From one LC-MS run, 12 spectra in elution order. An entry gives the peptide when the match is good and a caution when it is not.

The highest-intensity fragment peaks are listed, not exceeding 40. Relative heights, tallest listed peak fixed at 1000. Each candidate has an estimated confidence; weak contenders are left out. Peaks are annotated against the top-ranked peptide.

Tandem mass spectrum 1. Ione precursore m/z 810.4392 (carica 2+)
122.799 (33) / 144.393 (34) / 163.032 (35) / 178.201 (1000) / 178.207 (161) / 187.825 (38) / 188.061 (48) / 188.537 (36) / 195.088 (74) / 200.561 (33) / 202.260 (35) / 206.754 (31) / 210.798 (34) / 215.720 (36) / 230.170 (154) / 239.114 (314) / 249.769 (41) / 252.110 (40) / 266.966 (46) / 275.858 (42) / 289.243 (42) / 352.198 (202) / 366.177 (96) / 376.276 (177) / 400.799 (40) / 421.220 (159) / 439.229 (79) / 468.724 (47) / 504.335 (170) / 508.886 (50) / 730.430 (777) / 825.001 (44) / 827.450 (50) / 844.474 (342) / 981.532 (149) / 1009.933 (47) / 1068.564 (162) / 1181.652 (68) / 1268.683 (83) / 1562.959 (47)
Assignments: 376.276: y1; 504.335: y2; 730.430: y4; 844.474: y5; 981.532: y6; 1068.564: y7; 1181.652: y8; 1268.683: y9; 239.114: b2; 352.198: b3; 439.229: b4; 827.450: y5-17; 421.220: b4-18; 252.110: internal HN; 230.170: whole tag
Peptide matches: {"THLSLSHNPEQK[TMT6plex]": "99%"}
Modifications: a TMT 6/10/11-plex tag on K12
Monoisotopic mass: 1618.8630 Da
Cleavages seen: 9 of 11
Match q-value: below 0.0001

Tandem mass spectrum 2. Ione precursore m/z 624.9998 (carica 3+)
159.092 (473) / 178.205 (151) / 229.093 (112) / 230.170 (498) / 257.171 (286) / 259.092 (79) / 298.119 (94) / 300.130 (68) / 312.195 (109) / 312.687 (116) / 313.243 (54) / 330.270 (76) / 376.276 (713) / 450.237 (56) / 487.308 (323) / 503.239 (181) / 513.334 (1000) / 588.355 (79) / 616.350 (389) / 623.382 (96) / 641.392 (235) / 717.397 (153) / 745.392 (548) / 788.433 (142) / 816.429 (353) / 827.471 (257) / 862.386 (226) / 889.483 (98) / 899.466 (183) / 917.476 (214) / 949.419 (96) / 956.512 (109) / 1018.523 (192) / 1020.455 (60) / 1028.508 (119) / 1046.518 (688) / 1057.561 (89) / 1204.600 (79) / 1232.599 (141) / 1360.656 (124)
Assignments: 376.276: y1; 513.334: y2; 257.171: y2^2; 641.392: y3; 827.471: y4; 956.512: y5; 1057.561: y6; 487.308: b2; 616.350: b3; 745.392: b4; 816.429: b5; 917.476: b6; 1046.518: b7; 1232.599: b8; 1360.656: b9; 623.382: y3-18; 312.687: y3-17^2; 899.466: b6-18; 450.237: b6-18^2; 1028.508: b7-18; 330.270: a1; 588.355: a3; 717.397: a4; 788.433: a5; 889.483: a6; 1018.523: a7; 1204.600: a8; 259.092: internal EE; 159.092: immonium W; 230.170: whole tag
Peptide matches: {"[TMT6plex]-KEEEATEWQHK[TMT6plex]": "60%", "K[TMT6plex]EEEATEWQHK[TMT6plex]": "40%"}
Positional isomers that this scan does not fully resolve.

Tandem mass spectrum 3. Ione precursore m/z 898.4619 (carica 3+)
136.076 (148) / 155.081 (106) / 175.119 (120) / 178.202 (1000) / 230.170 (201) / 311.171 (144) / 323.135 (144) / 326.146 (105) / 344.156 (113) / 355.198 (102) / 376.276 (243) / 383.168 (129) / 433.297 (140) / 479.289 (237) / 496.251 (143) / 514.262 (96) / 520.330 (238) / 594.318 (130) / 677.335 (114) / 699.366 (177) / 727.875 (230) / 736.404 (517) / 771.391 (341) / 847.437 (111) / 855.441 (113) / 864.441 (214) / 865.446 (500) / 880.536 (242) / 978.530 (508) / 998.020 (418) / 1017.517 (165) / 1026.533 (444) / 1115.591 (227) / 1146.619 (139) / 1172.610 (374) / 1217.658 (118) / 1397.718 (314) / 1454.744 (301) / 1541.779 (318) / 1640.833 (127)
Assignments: 376.276: y1; 433.297: y2; 520.330: y3; 736.404: y5; 865.446: y6; 978.530: y7; 1115.591: y8; 1172.610: y9; 1397.718: y11; 699.366: y11^2; 1454.744: y12; 727.875: y12^2; 1541.779: y13; 771.391: y13^2; 1640.833: y14; 864.441: y15^2; 998.020: y18^2; 1026.533: y19^2; 344.156: b4; 514.262: b6; 847.437: y6-18; 855.441: y15-18^2; 1017.517: y19-18^2; 326.146: b4-18; 383.168: b5-18; 496.251: b6-18; 155.081: internal GP; 355.198: internal PGLS; 230.170: whole tag
Peptide matches: {"GGQTGLQGPGLSVSGPQGHLESESGK[TMT6plex]": "99%"}
Modifications: a TMT 6/10/11-plex tag on K26
Monoisotopic mass: 2692.3619 Da
Cleavages seen: 17 of 25
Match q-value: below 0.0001

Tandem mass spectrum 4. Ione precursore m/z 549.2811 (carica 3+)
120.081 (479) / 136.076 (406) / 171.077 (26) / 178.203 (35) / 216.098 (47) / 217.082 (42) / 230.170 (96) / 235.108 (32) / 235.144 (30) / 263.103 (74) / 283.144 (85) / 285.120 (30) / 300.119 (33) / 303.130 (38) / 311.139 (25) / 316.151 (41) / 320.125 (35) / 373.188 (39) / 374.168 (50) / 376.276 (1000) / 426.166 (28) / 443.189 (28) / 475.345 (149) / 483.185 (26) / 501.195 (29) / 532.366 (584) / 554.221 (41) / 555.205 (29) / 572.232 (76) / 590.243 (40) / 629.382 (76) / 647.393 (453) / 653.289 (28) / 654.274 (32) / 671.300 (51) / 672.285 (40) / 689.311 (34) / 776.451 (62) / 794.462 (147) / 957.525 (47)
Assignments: 376.276: y1; 475.345: y2; 532.366: y3; 647.393: y4; 794.462: y5; 957.525: y6; 374.168: b4; 590.243: b6; 689.311: b7; 629.382: y4-18; 776.451: y5-18; 443.189: b5-18; 572.232: b6-18; 671.300: b7-18; 672.285: b7-17; 216.098: internal NT; 217.082: internal SE; 235.108: internal FD-28; 263.103: internal FD; 283.144: internal YF-28; 285.120: internal SNT-18; 303.130: internal SNT; 311.139: internal YF; 316.151: internal SEV; 320.125: internal FDG; 426.166: internal YFD; 483.185: internal YFDG; 120.081: immonium F; 136.076: immonium Y; 230.170: whole tag
Peptide matches: {"ASNTSEVYFDGVK[TMT6plex]": "99%"}
Modifications: a TMT 6/10/11-plex tag on K13
Monoisotopic mass: 1644.8198 Da
Cleavages seen: 8 of 12
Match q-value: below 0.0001

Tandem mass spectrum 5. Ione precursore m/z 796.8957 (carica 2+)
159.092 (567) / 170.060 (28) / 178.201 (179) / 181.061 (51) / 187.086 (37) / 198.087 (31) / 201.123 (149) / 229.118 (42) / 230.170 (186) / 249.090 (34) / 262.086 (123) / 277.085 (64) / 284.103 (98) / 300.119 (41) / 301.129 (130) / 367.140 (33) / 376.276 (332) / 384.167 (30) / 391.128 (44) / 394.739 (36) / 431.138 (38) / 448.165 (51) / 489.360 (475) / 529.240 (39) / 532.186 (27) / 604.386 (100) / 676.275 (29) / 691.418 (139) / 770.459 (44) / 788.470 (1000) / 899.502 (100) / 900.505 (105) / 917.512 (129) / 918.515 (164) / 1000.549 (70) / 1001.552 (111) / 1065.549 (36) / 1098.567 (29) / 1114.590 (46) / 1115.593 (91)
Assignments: 376.276: y1; 489.360: y2; 604.386: y3; 691.418: y4; 788.470: y5; 394.739: y5^2; 917.512: y6; 229.118: b2; 529.240: b4; 676.275: b5; 770.459: y5-18; 899.502: y6-18; 1000.549: y7-64; 1114.590: y8-64; 201.123: a2; 249.090: internal M[Oxidation]E-28; 262.086: internal NM[Oxidation]; 277.085: internal M[Oxidation]E; 300.119: internal PSD; 301.129: internal WN; 391.128: internal NM[Oxidation]E; 448.165: internal WNM[Oxidation]; 159.092: immonium W; 230.170: whole tag; 900.505: y6-18 13C
Peptide matches: {"DIWNM[Oxidation]EPSDLK[TMT6plex]": "99%"}
Modifications: oxidation on M5 and a TMT 6/10/11-plex tag on K11
Monoisotopic mass: 1591.7755 Da
Cleavages seen: 8 of 10
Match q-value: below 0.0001

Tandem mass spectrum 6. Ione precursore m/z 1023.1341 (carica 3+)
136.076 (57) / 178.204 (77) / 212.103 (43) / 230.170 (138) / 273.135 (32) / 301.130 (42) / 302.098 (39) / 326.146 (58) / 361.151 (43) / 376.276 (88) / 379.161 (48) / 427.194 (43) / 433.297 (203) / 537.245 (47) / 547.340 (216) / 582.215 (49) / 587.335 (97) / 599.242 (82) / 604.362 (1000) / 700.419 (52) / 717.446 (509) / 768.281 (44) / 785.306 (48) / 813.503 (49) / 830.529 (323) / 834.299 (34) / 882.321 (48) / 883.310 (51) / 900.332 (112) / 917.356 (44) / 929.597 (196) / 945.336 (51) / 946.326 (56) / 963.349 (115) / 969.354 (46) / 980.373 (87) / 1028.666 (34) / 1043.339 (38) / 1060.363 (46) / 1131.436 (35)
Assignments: 376.276: y1; 433.297: y2; 547.340: y3; 604.362: y4; 717.446: y5; 830.529: y6; 929.597: y7; 1028.666: y8; 379.161: b3; 980.373: b8; 587.335: y4-17; 700.419: y5-17; 813.503: y6-17; 361.151: b3-18; 834.299: b7-17; 963.349: b8-17; 212.103: internal PN; 273.135: internal NW-28; 301.130: internal NW; 302.098: internal DGE; 326.146: internal PNN; 427.194: internal PNNT; 599.242: internal PNNTGD; 136.076: immonium Y; 230.170: whole tag
Peptide matches: {"YTNWNDGEPNNTGDGEDC[Carbamidomethyl]VVILGNGK[TMT6plex]": "90%"}
Modifications: carbamidomethylation on C18 and a TMT 6/10/11-plex tag on K26
Monoisotopic mass: 3066.3828 Da
Cleavages seen: 10 of 25
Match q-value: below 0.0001

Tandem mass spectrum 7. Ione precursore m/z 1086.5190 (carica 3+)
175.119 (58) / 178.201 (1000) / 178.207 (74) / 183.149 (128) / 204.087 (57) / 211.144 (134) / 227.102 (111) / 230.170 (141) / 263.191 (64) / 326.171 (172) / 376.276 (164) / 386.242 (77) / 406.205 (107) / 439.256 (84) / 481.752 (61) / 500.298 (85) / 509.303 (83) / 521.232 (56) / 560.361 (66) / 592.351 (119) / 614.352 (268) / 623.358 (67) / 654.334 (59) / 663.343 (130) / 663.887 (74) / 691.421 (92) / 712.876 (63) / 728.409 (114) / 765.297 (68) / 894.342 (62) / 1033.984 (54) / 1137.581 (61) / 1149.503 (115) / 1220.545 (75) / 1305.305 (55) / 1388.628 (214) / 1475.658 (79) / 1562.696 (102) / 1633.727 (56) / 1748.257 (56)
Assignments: 175.119: y1; 406.205: y4; 521.232: y5; 765.297: y7; 894.342: y8; 1149.503: y11; 1220.545: y12; 1388.628: y14; 1475.658: y15; 1562.696: y16; 1633.727: y17; 663.343: b7^2; 712.876: b8^2; 386.242: b3-98^2; 500.298: b5-98^2; 614.352: b7-98^2; 654.334: b7-18^2; 663.887: b8-98^2; 728.409: b9-98^2; 230.170: whole tag
Peptide matches: {"[TMT6plex]-K[TMT6plex]DS[Phospho]LDLDVEAASSPAAAALEEDDSSGR": "95%"}
Modifications: a TMT 6/10/11-plex tag on the N-terminus, a TMT 6/10/11-plex tag on K1 and phosphorylation on S3
Monoisotopic mass: 3256.5390 Da
Cleavages seen: 13 of 26

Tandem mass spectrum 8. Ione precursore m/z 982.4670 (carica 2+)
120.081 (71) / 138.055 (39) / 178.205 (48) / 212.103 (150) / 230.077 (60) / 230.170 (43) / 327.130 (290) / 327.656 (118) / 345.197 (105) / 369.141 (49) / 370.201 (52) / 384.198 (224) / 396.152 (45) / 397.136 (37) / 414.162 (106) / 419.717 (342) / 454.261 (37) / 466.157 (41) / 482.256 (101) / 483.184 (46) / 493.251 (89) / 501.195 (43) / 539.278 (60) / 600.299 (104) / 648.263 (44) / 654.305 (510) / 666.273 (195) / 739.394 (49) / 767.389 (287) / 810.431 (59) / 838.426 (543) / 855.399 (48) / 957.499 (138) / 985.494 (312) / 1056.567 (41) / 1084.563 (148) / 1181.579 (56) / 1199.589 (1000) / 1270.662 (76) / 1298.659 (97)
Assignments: 666.273: y6; 345.197: b1; 482.256: b2; 539.278: b3; 654.305: b4; 767.389: b5; 838.426: b6; 985.494: b7; 1084.563: b8; 1199.589: b9; 600.299: b9^2; 1298.659: b10; 648.263: y6-18; 1181.579: b9-18; 454.261: a2; 739.394: a5; 810.431: a6; 957.499: a7; 1056.567: a8; 1270.662: a10; 212.103: internal PN; 230.077: internal ND; 327.130: internal PND; 414.162: internal PNDS; 501.195: internal PNDSS; 120.081: immonium F; 230.170: whole tag
Peptide matches: {"[TMT6plex]-DHGDLAFVDVPNDSSF": "99%"}
Modifications: a TMT 6/10/11-plex tag on the N-terminus
Monoisotopic mass: 1962.9162 Da
Cleavages seen: 10 of 15
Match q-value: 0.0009

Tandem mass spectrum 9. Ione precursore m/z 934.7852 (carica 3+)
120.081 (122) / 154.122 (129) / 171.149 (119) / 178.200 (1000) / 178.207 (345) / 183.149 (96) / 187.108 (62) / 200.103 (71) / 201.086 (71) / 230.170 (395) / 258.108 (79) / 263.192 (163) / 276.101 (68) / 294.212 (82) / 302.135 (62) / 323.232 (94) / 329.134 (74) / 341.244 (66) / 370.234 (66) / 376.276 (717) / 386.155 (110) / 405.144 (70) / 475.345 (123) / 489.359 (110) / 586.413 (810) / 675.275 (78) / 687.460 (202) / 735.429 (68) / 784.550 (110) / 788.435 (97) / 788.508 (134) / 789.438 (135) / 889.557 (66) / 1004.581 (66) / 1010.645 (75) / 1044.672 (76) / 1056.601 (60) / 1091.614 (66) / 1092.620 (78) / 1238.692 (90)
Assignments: 376.276: y1; 489.359: y2; 586.413: y3; 687.460: y4; 788.508: y5; 889.557: y6; 1004.581: y7; 1091.614: y8; 1238.692: y9; 200.103: b2; 675.275: b6; 187.108: internal VS; 201.086: internal EA; 258.108: internal QE; 276.101: internal QM[Oxidation]; 302.135: internal VSD; 405.144: internal M[Oxidation]QE; 120.081: immonium F; 230.170: whole tag; 1092.620: y8 13C
Peptide matches: {"AQM[Oxidation]QEAMTQEVSDVFSDTTTPIK[TMT6plex]": "95%", "AQMQEAM[Oxidation]TQEVSDVFSDTTTPIK[TMT6plex]": "5%"}
Positional isomers that this scan does not fully resolve.
Modifications: oxidation on M3 and a TMT 6/10/11-plex tag on K23
Monoisotopic mass: 2801.3302 Da
Cleavages seen: 11 of 22
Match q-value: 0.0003

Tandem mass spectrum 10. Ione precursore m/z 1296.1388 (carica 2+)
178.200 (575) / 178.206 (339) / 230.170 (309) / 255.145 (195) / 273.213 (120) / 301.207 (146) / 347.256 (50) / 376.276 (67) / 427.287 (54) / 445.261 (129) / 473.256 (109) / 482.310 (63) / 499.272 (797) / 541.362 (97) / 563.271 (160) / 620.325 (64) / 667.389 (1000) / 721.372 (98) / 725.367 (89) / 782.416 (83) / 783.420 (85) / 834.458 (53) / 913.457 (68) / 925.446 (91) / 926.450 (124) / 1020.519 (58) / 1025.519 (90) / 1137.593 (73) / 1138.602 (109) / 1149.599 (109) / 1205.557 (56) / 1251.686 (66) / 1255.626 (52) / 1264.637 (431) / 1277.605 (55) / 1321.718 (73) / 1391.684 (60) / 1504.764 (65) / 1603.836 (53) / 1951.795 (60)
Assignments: 482.310: y4; 667.389: y6; 782.416: y7; 913.457: y8; 1205.557: y10; 301.207: b1; 563.271: b3; 255.145: y2-17; 499.272: b3-64; 725.367: b5-64; 925.446: b7-64; 1137.593: b9-64; 1321.718: b11-64; 273.213: a1; 230.170: whole tag; 783.420: y7 13C; 926.450: b7-64 13C; 1138.602: b9-64 13C
Peptide matches: {"[TMT6plex]-AM[Oxidation]DPEAEVLLAYEMN[Deamidated]GQPLPR with an M+1 precursor": "40%"}

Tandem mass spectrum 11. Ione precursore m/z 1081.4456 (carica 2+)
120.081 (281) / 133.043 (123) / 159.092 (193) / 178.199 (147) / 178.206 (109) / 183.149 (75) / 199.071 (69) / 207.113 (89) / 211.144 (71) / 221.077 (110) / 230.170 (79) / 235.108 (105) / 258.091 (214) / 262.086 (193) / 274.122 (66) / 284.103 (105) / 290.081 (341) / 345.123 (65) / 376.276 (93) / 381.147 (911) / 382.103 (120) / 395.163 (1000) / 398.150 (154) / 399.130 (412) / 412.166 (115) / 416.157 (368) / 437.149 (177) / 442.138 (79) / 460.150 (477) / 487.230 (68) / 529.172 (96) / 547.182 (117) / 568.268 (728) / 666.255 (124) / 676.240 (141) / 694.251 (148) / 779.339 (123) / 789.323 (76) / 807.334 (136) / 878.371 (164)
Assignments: 221.077: y2; 416.157: b3; 284.103: b2-17; 398.150: b3-18; 399.130: b3-17; 120.081: immonium F; 133.043: immonium C(cam); 159.092: immonium W
Peptide matches: {"WNDVPC[Carbamidomethyl]SDSFLAIC[Carbamidomethyl]EFSD": "55%"}

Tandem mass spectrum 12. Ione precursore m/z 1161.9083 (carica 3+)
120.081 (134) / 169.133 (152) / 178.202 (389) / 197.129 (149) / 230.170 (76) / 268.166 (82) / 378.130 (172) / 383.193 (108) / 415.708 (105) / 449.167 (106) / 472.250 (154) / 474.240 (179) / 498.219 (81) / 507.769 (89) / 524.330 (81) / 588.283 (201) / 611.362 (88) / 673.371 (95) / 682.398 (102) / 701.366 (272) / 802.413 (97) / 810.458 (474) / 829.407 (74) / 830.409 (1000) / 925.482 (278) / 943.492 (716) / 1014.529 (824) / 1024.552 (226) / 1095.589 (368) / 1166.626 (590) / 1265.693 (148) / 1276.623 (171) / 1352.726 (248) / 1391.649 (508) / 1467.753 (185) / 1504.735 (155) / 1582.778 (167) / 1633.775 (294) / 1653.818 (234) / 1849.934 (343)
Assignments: 524.330: y4; 611.362: y5; 682.398: y6; 810.458: y7; 925.482: y8; 1024.552: y9; 1095.589: y10; 1166.626: y11; 1265.693: y12; 1352.726: y13; 1467.753: y14; 1582.778: y15; 1653.818: y16; 1849.934: y18; 474.240: b2; 588.283: b3; 701.366: b4; 830.409: b5; 943.492: b6; 1014.529: b7; 1276.623: b9; 1391.649: b10; 1504.735: b11; 1633.775: b12; 673.371: a4; 802.413: a5; 169.133: internal PV-28; 197.129: internal PV; 268.166: internal PVA; 378.130: internal FDD; 383.193: internal PVAD; 449.167: internal AFDD; 498.219: internal PVADD; 120.081: immonium F; 230.170: whole tag
Peptide matches: {"[TMT6plex]-EDNIELAFDDLEPVADDSVAAVDQASHLVR with an M+1 precursor": "99%"}
Modifications: a TMT 6/10/11-plex tag on the N-terminus
Monoisotopic mass: 3481.7052 Da
Cleavages seen: 23 of 29
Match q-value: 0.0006

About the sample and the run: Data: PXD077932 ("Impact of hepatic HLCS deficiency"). The biological material was derived from Mus musculus. Conditions of this sample: run type: fraction series; material: liver; genotype: Hlcs floxed; time: 24 h fasted; tmt mix: eGFP-injected control and iCre-injected Hlcs liver knockout; fraction: 23. Protein cleavage by trypsin. Run on Orbitrap Fusion Lumos, fragmented with HCD.